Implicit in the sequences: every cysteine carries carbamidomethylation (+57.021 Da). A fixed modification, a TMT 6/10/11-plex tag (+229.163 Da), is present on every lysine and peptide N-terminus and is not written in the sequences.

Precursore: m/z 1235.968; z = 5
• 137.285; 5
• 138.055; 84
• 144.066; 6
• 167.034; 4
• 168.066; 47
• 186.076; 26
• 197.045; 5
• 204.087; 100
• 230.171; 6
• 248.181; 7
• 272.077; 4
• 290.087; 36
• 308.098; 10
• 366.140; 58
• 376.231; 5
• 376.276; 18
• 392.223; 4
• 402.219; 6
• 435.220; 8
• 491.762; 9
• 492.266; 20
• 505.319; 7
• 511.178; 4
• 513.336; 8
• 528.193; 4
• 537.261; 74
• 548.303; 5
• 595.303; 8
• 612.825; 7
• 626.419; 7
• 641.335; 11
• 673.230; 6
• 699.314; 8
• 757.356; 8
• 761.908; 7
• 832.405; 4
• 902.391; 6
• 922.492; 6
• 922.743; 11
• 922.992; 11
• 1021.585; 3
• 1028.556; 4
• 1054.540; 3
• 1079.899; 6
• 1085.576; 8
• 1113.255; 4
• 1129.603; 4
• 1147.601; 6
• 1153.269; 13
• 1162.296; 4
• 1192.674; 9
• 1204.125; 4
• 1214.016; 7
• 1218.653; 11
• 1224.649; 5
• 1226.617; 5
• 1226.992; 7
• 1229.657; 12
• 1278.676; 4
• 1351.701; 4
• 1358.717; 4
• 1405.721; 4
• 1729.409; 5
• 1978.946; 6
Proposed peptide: GDTHTQILEGLQFNLTQTSEADIHK with an N-glycan of about 2920 Da, composition not settled, taking the precursor as the M+1 isotope peak (good, 90%)
Observed mass: 6174.804 Da
Peak labels: HexNAc 204.09; HexNAc fragment 138.06; HexHexNAc 366.14; HexNAc-2H2O 168.07; HexNAc-H2O 186.08; y(1) 376.28; Y1^3 1153.27; b(10)^2 641.34; b(7)^2 491.76; b(6)^2 435.22; y(2) 513.34; Y0^3 1085.58; b(9)^2 612.83; b(12)^2 761.91; y(3) 626.42; b(2) 402.22; HexNAc fragment 144.07; intact tag 230.17; b(8)^2 548.30; Y1^2 1729.41; b(9) 1224.65; Hex2HexNAc 528.19; y(7) 1028.56; y(10) 1358.72; y(8) 1129.60

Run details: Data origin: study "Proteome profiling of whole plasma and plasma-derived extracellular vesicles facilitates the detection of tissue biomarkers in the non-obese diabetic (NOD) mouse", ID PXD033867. Species of origin: Mus musculus. Sample details: strain: NOD; fraction: HiRIEF fraction 02. Enzyme used for proteolysis: trypsin. Tandem mass spectra were obtained on Q Exactive HF by means of HCD fragmentation.